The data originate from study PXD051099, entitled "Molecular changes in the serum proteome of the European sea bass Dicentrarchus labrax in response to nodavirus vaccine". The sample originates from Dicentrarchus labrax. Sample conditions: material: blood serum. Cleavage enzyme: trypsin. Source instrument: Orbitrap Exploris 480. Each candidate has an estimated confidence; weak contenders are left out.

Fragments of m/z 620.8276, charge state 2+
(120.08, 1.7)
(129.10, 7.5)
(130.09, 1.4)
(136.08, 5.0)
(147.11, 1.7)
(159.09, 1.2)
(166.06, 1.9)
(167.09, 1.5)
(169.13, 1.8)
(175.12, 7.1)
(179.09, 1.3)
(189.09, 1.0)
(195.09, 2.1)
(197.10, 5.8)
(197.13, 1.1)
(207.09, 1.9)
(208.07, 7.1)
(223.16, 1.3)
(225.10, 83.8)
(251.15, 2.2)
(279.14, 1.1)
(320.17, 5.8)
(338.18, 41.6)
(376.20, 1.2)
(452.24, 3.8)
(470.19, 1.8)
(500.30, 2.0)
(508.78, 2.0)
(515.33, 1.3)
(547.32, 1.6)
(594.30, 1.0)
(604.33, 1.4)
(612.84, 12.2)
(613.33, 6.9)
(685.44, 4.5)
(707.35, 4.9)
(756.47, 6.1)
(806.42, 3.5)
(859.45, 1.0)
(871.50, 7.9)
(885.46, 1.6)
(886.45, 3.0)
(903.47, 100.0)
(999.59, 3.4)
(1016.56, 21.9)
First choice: SHLPVC[+57.0215]TSALR - almost certain
PTMs: carbamidomethylation on C6 | Chemical formula: C52H89N17O16S | Share of listed intensity explained: 78% | Backbone bonds with an ion: 6 of 10 | Cleavage: one end was not made by the enzyme | Residues whose order the peaks leave open: S1-H2, T7-L10
Ion assignments:
m/z 175.12: y1
m/z 547.32: y5
m/z 707.35: y6
m/z 806.42: y7
m/z 903.47: y8
m/z 452.24: y8^2+
m/z 1016.56: y9
m/z 508.78: y9^2+
m/z 225.10: b2
m/z 338.18: b3
m/z 885.46: y8-H2O
m/z 886.45: y8-NH3
m/z 207.09: b2-H2O
m/z 320.17: b3-H2O
m/z 197.10: a2
m/z 169.13: int. PV-CO
m/z 189.09: int. TS
m/z 197.13: int. PV
m/z 223.16: int. HL-CO
m/z 251.15: int. HL